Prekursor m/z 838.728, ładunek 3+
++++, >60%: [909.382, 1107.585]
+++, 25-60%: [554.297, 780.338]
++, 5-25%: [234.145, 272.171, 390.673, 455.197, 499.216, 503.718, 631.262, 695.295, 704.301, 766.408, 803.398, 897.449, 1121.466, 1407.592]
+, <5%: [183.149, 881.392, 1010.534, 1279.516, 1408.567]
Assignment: RGHNEADEPN(deam)GTQPLMYQQISK, fairly high, 90%
Modifications: deamidation on N10
Share of listed intensity explained: 94%
Cleavages seen: 10 of 21
Taxon: Pseudomonas putida
Precursor neutral mass: 2513.162 Da
Residues whose order the peaks leave open: R1-D7, G11-T12, Y17-I20, S21-K22
Peak assignments: y2 at 234.145 | y6 at 766.408 | y7 at 897.449 | y8 at 1010.534 | y9 at 1107.585 | y9^2 at 554.297 | y14^2 at 803.398 | b7 at 780.338 | b7^2 at 390.673 | b8 at 909.382 | b8^2 at 455.197 | b9^2 at 503.718 | b10 at 1121.466 | b12 at 1279.516 | b13 at 1407.592 | b13^2 at 704.301 | b12-H2O^2 at 631.262 | b13-H2O^2 at 695.295 | int. PN(deam)GTQ at 499.216

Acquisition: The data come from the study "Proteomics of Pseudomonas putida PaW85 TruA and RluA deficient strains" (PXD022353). Organism of origin: Pseudomonas putida KT2440. Sample conditions: strain: PaW85 (KT2440 isogenic); material: whole cells; genotype: wild type; medium: M9 glucose + casamino acids; time: mid-log phase. The sample was digested using trypsin. Acquired on LTQ Orbitrap XL.